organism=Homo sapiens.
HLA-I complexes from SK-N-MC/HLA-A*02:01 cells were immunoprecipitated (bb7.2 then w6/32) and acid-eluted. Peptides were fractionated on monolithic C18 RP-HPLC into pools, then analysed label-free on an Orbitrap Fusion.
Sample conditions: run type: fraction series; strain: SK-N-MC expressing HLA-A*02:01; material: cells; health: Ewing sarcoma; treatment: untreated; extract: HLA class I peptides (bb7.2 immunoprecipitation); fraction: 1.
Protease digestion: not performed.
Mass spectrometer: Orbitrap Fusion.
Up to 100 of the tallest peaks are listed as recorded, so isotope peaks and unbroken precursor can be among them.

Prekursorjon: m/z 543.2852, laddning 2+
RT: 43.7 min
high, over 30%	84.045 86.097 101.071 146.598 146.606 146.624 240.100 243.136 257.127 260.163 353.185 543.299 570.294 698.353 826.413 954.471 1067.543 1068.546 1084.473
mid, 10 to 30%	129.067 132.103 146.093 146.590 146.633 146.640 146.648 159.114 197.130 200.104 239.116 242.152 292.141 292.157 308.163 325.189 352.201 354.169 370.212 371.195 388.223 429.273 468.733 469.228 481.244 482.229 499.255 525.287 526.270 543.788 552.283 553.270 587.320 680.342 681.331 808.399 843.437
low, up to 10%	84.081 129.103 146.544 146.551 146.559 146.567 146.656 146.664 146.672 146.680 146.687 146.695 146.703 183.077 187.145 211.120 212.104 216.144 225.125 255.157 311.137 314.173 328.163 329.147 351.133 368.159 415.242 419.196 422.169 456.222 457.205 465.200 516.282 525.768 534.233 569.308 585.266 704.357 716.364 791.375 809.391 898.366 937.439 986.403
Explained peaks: 954.47 [b8] | 826.41 [b7] | 698.35 [b6] | 84.05 [immonium E-H2O] | 240.10 [b2-NH3] | 86.10 [immonium L/I] | 101.07 [a1] | 243.14 [y2-NH3] | 257.13 [b2] | 570.29 [b5] | 353.19 [b3-NH3] | 260.16 [y2] | 239.12 [b2-H2O] | 552.28 [b5-H2O] | 587.32 [y5] | 242.15 [y2-H2O] | 481.24 [b4-H2O] | 370.21 [b3] | 482.23 [b4-NH3] | 499.26 [b4] | 680.34 [b6-H2O] | 371.20 [y3-NH3] | 808.40 [b7-H2O] | 388.22 [y3] | 200.10 [internal-AQ] | 553.27 [b5-NH3] | 352.20 [b3-H2O] | 681.33 [b6-NH3] | 132.10 [y1] | 328.16 [internal-AQQ] | 516.28 [y4] | 311.14 [internal-EAQ-H2O] | 716.36 [y6] | 457.21 [internal-EAQQ] | 809.39 [b7-NH3] | 329.15 [internal-EAQ] | 937.44 [b8-NH3] | 456.22 [internal-AQQQ] | 314.17 [internal-IEA]
Proposed peptides:
#1 QQIEAQQQL [99%]
PTMs: none | Precursor mass error: +4.2 ppm | Backbone bonds with an ion: 7 of 8 | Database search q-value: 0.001 | Source protein: Apoptosis-stimulating of p53 protein 2 (TP53BP2, Q13625)